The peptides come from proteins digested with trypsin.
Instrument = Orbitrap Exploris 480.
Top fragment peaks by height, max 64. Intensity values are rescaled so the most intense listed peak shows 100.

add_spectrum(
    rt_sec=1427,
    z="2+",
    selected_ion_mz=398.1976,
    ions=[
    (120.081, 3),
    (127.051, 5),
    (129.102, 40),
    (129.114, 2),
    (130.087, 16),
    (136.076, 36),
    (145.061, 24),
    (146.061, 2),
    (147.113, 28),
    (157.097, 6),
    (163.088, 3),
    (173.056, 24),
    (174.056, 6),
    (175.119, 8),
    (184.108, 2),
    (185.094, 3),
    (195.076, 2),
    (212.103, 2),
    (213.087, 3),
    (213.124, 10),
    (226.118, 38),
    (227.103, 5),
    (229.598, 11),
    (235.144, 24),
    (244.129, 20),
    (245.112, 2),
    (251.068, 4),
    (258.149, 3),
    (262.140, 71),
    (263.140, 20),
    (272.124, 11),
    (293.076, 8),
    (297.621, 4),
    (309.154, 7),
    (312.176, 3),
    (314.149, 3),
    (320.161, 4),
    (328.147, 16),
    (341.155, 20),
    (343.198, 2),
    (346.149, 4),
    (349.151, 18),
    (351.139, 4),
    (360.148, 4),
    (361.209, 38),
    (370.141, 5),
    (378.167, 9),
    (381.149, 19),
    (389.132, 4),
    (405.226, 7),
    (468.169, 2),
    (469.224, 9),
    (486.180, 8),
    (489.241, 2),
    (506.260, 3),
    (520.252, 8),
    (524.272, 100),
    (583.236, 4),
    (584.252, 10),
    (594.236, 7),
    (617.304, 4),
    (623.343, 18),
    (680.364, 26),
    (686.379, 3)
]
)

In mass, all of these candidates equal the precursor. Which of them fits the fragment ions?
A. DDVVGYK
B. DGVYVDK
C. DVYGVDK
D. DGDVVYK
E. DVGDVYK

Selected: B, DGVYVDK.

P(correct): 99%
What each peak is: 129.102: y1-H2O, 130.087: y1-NH3, 136.076: Imm-Y, 145.061: a2, 147.113: y1, 157.097: internal GV, 173.056: b2, 235.144: internal VY-CO, 244.129: a3, 245.112: y2-NH3, 262.140: y2, 263.140: internal VY, 272.124: b3, 312.176: y5²⁺, 320.161: internal GVY, 343.198: y3-H2O, 361.209: y3, 378.167: internal YVD, 506.260: y4-H2O, 524.272: y4, 623.343: y5, 680.364: y6